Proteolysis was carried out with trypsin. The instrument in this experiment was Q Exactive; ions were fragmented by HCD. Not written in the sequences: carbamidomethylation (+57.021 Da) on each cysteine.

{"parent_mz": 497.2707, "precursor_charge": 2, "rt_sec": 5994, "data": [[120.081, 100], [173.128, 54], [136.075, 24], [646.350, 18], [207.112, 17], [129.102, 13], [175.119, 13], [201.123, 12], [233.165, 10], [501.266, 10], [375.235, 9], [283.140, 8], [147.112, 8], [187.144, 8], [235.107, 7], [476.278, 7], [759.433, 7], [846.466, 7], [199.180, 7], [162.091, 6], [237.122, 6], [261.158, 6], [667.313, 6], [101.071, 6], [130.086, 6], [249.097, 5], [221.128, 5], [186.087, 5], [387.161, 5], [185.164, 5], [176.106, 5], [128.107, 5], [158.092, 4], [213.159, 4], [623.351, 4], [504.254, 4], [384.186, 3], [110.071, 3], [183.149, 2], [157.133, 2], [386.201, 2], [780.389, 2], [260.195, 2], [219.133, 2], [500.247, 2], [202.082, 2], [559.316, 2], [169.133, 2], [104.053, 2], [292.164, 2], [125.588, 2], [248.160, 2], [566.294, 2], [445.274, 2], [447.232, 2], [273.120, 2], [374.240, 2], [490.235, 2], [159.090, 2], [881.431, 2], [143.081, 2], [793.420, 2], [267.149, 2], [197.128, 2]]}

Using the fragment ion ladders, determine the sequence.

The precursor appears at m/z 497.2707 with charge 2+; its neutral mass is 992.527 Da.

Reading from the C-terminal end, the y series starts at water plus a proton (19.018):
y1 147.112: +128.094 = K
y2 260.195: +113.083 = L/I
y3 374.240: +114.045 = N
y4 445.274: +71.034 = A
y5 559.316: +114.042 = N
y6 646.350: +87.034 = S
y7 759.433: +113.083 = L/I
y8 846.466: +87.033 = S
MH+ - last y ion: 147.07 = F

The peptide matched here is FSISNANIK; its mass is calculated as 992.529 Da. The mass differences alone cannot distinguish L from I.

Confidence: very high, 99%
Matched peaks:
mz,ion
147.112,y1
260.195,y2
374.240,y3
445.274,y4
559.316,y5
646.350,y6
759.433,y7
846.466,y8
235.107,b2
129.102,y1-H2O
130.086,y1-NH3
207.112,a2
273.120,int. SNA
386.201,int. ISNA
387.161,int. SNAN
120.081,F immonium